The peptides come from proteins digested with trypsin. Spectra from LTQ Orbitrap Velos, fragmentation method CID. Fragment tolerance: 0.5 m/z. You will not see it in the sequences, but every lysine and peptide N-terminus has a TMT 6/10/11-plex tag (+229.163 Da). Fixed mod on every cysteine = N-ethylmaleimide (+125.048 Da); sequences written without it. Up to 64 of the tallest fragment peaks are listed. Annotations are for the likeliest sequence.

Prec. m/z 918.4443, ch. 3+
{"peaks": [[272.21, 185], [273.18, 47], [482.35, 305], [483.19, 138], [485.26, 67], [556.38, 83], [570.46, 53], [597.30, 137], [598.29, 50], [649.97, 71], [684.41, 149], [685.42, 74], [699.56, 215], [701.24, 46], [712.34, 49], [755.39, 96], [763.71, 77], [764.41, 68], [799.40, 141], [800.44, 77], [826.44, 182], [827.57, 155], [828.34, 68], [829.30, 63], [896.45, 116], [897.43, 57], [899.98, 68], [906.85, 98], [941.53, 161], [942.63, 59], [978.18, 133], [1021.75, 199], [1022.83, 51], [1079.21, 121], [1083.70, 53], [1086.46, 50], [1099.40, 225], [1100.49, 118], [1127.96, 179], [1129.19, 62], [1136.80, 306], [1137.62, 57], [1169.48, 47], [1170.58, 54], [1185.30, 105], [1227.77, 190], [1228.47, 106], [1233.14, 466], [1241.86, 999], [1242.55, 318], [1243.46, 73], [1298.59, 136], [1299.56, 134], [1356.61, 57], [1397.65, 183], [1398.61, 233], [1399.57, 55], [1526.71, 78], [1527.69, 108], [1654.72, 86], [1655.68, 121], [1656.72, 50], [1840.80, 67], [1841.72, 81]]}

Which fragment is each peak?
272.21 y2 +PR
482.35 y4 +PI
597.30 y5 +D
712.34 y6 +D
799.40 y7 +S
1356.61 y11
906.85 y14^2 +CEV
485.26 b3 +AAL
556.38 b4 +A
684.41 b5 +Q
755.39 b6 +A
826.44 b7 +A
941.53 b8 +D
1169.48 b9 +C
1298.59 b10 +E
1397.65 b11 +V
699.56 b11^2
1526.71 b12 +E
763.71 b12^2
1654.72 b13 +Q
1840.80 b14 +W
978.18 b15^2 +N
1021.75 b16^2 +S
1079.21 b17^2 +D
1136.80 b18^2 +D
1185.30 b19^2 +P
1241.86 b20^2 +I
896.45 y8-NH3
1099.40 y9 or y18^2
1127.96 b18-H2O^2 or b18-NH3^2
598.29 y5 isotope
685.42 b5 isotope
800.44 y7 isotope
897.43 y8-NH3 isotope
942.63 b8 isotope
1299.56 b10 isotope
1841.72 b14 isotope

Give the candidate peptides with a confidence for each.
AALAQAADCEVEQWNSDDPIPR, almost certain, 99%